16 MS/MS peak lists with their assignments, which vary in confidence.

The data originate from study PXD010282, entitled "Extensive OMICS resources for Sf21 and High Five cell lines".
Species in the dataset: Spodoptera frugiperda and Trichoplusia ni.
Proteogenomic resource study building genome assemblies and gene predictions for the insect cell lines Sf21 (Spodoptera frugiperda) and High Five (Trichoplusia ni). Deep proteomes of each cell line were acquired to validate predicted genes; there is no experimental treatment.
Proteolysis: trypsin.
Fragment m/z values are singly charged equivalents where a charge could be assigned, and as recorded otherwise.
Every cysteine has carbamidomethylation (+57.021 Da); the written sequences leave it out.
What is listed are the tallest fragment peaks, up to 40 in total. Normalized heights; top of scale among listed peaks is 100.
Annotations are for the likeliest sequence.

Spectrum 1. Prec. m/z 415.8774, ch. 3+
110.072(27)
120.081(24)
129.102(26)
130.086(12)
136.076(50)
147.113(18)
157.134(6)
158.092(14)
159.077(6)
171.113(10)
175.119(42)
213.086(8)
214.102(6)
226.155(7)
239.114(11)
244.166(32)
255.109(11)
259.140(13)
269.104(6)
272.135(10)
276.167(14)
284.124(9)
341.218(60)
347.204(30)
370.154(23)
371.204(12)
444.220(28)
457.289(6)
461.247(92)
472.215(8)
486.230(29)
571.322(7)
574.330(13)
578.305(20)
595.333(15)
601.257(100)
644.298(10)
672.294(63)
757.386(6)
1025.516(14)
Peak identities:
ion	m/z
y3	461.247
b6	672.294
b8++	486.230
y3-NH3	444.220
y1-H2O	129.102
y1	147.113
y4	574.330
y1-NH3	130.086
a6	644.298
Likeliest peptide: RTDPSDLWQK - low

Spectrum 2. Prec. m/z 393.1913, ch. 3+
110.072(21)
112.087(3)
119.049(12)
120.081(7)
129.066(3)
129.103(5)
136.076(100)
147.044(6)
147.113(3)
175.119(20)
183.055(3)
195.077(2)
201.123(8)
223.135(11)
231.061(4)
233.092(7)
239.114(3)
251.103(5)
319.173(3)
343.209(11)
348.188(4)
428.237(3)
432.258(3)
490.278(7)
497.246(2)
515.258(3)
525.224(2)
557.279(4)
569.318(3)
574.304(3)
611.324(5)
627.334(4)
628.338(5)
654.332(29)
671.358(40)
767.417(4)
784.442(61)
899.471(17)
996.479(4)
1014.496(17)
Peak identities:
ion	m/z
imm Y	136.076
y6	784.442
y5	671.358
y5-NH3	654.332
y1	175.119
y8	1014.496
y7	899.471
y3++	223.135
a2	251.103
y4-NH3	557.279
y8-H2O	996.479
y6-NH3	767.417
int DD	231.061
imm R-NH3	112.087
y4	574.304
y3-NH3	428.237
int PENR	497.246
Likeliest peptide: YDDLPENRR - very high
Theoretical neutral mass: 1176.5523 Da
Bond coverage: 7 of 8

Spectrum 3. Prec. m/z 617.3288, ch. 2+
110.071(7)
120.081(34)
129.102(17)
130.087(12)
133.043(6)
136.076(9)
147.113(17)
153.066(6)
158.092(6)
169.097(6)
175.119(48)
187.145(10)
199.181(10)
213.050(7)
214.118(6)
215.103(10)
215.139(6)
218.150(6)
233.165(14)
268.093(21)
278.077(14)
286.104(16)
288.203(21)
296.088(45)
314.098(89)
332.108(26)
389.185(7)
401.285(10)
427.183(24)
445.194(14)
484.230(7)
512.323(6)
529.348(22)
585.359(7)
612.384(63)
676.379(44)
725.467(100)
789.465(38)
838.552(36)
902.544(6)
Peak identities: none made
Likeliest peptide: unassigned

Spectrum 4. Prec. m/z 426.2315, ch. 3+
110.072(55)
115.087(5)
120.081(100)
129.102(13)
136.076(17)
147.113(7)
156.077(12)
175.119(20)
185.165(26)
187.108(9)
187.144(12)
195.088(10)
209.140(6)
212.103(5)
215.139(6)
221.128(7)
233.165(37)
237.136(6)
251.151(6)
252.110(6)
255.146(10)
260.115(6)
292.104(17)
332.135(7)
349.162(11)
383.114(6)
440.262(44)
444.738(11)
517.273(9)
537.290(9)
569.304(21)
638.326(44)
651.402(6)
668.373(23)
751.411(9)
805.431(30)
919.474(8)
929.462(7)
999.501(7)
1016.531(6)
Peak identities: none made
Likeliest peptide: unknown

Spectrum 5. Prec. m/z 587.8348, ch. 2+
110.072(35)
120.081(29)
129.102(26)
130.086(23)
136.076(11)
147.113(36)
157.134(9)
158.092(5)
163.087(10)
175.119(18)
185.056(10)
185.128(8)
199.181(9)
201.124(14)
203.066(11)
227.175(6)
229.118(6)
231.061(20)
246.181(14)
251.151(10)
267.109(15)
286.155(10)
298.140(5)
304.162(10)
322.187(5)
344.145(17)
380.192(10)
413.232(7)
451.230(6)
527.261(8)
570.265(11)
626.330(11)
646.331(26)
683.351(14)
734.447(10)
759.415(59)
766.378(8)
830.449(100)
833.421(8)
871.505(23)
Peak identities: none made
Likeliest peptide: unidentified

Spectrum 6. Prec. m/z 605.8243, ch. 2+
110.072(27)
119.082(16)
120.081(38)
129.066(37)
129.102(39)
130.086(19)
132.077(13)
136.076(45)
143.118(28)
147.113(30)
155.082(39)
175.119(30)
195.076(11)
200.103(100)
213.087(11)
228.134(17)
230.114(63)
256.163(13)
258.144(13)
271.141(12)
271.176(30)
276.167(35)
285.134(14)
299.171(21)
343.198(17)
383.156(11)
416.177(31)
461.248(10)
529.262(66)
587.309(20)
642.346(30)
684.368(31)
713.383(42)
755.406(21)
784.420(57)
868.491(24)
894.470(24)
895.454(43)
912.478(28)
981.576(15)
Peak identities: none made
Likeliest peptide: unassigned

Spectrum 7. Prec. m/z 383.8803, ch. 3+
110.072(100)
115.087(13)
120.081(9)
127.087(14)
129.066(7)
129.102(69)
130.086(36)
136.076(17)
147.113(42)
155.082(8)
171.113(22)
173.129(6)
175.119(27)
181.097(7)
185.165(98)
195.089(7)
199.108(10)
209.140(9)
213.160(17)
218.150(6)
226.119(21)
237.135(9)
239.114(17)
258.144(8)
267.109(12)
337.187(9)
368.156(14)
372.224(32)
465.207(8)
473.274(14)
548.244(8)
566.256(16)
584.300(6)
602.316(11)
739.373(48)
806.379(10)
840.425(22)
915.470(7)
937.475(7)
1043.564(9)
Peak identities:
ion	m/z
y1-H2O	129.102
y1	147.113
y1-NH3	130.086
b2-H2O	226.119
imm F	120.081
b8-NH3	915.470
y2	218.150
Likeliest peptide: KDLNTFNVAK - low

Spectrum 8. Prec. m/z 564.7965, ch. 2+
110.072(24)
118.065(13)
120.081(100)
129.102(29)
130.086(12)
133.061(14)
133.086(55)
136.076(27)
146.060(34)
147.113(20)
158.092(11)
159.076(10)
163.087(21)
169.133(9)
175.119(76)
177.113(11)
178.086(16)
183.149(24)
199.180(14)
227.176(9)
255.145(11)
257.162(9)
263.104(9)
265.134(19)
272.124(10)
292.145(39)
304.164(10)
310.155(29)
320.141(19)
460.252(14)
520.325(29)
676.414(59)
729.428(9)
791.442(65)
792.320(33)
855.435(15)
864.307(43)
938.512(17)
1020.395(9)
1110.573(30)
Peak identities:
ion	m/z
y1	175.119
y4	460.252
y1-NH3	158.092
y2-NH3	257.162
Likeliest peptide: SIPEEIGEVR - low

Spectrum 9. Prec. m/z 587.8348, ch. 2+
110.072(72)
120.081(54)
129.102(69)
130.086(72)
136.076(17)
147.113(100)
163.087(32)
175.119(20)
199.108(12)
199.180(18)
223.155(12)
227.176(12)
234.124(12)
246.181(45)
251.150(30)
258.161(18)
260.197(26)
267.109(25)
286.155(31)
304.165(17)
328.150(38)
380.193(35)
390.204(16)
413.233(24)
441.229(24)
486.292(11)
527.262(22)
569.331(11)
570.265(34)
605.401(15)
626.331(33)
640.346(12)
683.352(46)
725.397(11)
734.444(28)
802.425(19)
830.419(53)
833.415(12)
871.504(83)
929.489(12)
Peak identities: none made
Likeliest peptide: not identified

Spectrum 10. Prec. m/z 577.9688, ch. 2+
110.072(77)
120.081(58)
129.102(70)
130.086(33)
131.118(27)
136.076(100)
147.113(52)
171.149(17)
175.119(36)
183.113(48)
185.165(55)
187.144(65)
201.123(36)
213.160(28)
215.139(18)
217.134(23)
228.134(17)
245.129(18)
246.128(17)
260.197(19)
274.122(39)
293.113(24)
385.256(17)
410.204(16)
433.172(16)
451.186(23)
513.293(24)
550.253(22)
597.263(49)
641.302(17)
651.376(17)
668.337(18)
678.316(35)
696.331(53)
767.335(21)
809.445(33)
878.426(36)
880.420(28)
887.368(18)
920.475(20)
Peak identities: none made
Likeliest peptide: none found

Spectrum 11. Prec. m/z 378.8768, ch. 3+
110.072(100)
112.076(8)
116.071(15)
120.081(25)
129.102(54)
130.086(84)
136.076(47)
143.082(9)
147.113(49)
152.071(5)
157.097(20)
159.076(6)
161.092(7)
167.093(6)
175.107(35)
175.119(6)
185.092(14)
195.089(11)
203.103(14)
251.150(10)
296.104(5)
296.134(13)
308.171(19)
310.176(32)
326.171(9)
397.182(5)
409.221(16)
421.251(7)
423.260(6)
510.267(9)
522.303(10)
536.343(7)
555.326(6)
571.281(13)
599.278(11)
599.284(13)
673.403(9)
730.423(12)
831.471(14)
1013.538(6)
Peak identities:
ion	m/z
y1-NH3	130.086
y1-H2O	129.102
y1	147.113
imm Y	136.076
a5	571.281
b5	599.278
y4	536.343
y3	423.260
Likeliest peptide: NELNQLYIK - low

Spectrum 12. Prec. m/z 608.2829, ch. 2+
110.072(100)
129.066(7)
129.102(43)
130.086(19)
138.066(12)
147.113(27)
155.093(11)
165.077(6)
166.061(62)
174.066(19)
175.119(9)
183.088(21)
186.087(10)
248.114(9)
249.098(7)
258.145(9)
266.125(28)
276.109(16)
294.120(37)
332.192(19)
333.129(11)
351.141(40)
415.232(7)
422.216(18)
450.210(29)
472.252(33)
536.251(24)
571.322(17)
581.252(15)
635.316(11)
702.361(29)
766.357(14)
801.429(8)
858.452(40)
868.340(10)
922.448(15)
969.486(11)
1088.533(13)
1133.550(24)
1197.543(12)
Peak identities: none made
Likeliest peptide: unidentified

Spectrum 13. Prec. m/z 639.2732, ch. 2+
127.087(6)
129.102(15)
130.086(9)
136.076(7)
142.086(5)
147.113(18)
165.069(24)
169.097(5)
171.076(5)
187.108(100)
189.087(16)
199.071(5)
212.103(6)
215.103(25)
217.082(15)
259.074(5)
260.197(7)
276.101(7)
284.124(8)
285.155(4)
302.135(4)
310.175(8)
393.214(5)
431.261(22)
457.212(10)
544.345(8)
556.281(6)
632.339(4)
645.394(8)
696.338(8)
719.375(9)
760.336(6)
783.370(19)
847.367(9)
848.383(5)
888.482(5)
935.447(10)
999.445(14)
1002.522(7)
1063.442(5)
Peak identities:
ion	m/z
a2	187.108
b2	215.103
y7-CH4SO	783.370
y1	147.113
int SE-CO	189.087
int SE	217.082
y1-H2O	129.102
y9-CH4SO	999.445
y3	457.212
y1-NH3	130.086
y7	847.367
b3-H2O	284.124
y6-CH4SO	696.338
y2	310.175
imm Y	136.076
y4	556.281
y6	760.336
y3-CH4SO	393.214
y9	1063.442
int SE-H2O	199.071
b3	302.135
Likeliest peptide: DVSESGM(ox)VM(ox)YK - very high
Theoretical neutral mass: 1276.5315 Da
Bond coverage: 8 of 10

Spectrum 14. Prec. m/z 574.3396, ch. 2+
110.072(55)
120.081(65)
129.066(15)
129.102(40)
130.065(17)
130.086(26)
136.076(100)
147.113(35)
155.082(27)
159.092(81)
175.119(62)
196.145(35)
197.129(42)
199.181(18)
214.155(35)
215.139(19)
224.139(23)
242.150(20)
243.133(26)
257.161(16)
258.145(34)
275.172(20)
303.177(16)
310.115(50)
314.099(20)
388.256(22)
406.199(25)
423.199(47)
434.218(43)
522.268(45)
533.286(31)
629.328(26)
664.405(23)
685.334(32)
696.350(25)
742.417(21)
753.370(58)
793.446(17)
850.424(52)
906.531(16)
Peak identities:
ion	m/z
imm Y	136.076
y1-H2O	129.102
a2	214.155
y1	147.113
y2-NH3	258.145
y1-NH3	130.086
b5-H2O	629.328
int LEY	406.199
y5	664.405
b2-H2O	224.139
y3	388.256
b6-H2O	742.417
y2	275.172
b2	242.150
y6	793.446
y7	906.531
y2-H2O	257.161
Likeliest peptide: QLLEYLLQK - very high
Theoretical neutral mass: 1146.6649 Da
Bond coverage: 6 of 8
Source protein: Integrator complex subunit 5 isoform X1 (LOC118262053, A0A9R0CTY4)

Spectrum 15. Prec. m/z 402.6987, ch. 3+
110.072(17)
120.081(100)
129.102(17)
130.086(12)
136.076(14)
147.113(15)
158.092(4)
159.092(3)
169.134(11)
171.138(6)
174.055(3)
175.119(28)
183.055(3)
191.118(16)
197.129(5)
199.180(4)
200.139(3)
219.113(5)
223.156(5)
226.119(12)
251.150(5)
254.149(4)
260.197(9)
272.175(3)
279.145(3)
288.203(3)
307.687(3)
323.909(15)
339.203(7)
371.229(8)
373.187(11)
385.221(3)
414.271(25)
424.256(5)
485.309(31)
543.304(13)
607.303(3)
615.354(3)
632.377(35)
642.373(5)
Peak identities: none made
Likeliest peptide: unknown

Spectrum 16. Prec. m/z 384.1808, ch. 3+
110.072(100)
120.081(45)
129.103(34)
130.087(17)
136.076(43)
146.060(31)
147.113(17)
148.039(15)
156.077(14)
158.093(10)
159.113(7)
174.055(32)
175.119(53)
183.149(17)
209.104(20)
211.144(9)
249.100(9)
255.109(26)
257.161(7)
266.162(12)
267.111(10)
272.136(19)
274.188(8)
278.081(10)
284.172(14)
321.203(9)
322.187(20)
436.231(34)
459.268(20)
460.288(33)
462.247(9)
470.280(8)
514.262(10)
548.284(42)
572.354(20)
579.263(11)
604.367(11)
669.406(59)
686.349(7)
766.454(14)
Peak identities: none made
Likeliest peptide: none found